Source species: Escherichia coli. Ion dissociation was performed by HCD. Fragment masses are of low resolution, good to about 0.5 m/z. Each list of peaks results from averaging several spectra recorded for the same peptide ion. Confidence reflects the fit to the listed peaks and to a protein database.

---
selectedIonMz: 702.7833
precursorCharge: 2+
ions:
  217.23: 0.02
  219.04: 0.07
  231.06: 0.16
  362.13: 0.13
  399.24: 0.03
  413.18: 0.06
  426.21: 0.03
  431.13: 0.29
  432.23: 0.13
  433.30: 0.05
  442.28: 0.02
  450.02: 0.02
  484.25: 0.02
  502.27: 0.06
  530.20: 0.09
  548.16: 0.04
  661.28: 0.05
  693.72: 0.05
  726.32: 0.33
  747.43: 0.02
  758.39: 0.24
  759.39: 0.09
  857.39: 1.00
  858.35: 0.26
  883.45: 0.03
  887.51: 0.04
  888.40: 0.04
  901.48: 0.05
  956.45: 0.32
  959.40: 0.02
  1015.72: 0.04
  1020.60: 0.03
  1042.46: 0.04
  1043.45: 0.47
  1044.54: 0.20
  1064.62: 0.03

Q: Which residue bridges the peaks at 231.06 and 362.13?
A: With a residue mass of 131.04, methionine (M) matches the gap of 131.07.

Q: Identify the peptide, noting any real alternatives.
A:
- DDMSVMMYAGER: 0.99

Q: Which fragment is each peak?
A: 432.23 = y4, 726.32 = y6 +MY, 857.39 = y7 +M, 956.45 = y8 +V, 1043.45 = y9 +S, 231.06 = b2 +DD, 362.13 = b3 +M, 548.16 = b5 +SV, 431.13 = b4-H2O, 530.20 = b5-H2O, 661.28 = b6-H2O, 693.72 = precursor-H2O^2+, 433.30 = y4 isotope, 858.35 = y7 isotope, 1044.54 = y9 isotope

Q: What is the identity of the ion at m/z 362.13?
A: Ion b3 is the peak at m/z 362.13: the first 3 residues (DDM), charge 1+.

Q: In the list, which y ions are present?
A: y4, y6, y7, y8 and y9.

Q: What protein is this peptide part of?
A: Pyrroloquinoline quinone transporter (pqqU, P76115), residues 293 to 304.

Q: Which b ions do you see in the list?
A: b2, b3 and b5.